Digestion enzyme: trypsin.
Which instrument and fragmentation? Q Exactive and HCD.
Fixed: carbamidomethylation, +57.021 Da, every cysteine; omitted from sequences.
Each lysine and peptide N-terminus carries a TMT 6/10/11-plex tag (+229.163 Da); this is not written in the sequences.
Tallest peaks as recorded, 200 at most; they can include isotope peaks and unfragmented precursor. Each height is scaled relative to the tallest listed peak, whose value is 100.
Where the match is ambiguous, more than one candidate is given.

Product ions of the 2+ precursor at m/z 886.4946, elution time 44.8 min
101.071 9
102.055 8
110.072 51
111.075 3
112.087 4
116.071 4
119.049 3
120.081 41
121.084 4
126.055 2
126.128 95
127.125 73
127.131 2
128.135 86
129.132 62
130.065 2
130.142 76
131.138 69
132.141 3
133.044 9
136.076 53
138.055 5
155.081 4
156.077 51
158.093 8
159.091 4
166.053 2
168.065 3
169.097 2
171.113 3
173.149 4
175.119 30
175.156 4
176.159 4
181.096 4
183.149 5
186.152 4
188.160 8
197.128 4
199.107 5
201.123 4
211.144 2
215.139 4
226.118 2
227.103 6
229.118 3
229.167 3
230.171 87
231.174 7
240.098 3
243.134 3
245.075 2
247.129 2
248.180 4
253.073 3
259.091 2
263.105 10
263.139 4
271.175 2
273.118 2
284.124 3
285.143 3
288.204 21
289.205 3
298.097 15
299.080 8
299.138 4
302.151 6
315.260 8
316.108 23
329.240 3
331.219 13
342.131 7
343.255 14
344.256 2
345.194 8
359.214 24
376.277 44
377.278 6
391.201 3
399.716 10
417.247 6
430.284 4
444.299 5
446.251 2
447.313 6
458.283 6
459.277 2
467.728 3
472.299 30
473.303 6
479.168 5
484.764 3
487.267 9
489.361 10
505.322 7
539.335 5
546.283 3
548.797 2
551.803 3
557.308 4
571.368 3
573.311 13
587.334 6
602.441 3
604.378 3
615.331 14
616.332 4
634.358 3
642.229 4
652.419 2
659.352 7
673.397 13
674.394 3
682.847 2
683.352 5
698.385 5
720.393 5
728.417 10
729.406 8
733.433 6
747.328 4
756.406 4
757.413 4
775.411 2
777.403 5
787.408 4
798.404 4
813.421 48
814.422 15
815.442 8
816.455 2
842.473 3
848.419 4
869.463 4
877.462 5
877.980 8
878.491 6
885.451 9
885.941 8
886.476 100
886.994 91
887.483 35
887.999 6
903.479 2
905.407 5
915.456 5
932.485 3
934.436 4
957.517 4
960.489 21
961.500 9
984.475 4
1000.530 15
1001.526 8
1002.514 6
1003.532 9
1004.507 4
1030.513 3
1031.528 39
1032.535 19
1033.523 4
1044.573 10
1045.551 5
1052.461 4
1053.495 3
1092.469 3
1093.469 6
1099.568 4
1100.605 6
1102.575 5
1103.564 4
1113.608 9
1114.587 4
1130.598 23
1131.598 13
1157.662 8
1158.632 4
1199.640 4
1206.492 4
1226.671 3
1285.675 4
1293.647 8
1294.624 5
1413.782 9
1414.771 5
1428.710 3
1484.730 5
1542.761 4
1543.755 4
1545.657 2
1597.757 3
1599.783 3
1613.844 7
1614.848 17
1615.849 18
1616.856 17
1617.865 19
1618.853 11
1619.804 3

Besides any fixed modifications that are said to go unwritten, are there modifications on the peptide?
No.

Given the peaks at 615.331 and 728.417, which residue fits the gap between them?
Subtraction gives 113.086, which matches the residue mass of leucine or isoleucine (L/I) (113.084).

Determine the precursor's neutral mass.
The expression (m/z − 1.00728) × 2 evaluates to 1770.975 Da.

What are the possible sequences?
1) EQQLSANIIEELR 99%

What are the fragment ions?
immonium Q = 101.071, immonium E = 102.055, immonium R-NH3 = 112.087, reporter = 126.128, reporter = 127.125, reporter = 127.131, reporter = 128.135, reporter = 129.132, reporter = 130.142, reporter = 131.138, reporter 13C = 132.141, y1-NH3 = 158.093, y1 = 175.119, whole tag = 230.171, whole tag 13C = 231.174, y2-NH3 = 271.175, y2 = 288.204, y2 13C = 289.205, a1 = 331.219, b1 = 359.214, y3 = 417.247, a2 = 459.277, b2 = 487.267, y4 = 546.283, a3 = 587.334, b3 = 615.331, b3 13C = 616.332, y11-H2O²⁺ = 634.358, y12-H2O²⁺ = 698.385, b4 = 728.417, b5 = 815.442, b6-NH3 = 869.463, p-NH3²⁺ = 877.980, b7 = 1000.530, b7 13C = 1001.526, y9 = 1044.573, b8 = 1113.608, y10 = 1157.662, y12 = 1413.782

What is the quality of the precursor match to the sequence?
The computed m/z is 886.4912; the error is therefore +3.8 ppm.

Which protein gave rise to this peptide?
Sushi repeat-containing protein SRPX2 (SRPX2, O60687), residues 394 to 406.

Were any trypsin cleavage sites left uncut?
No, none.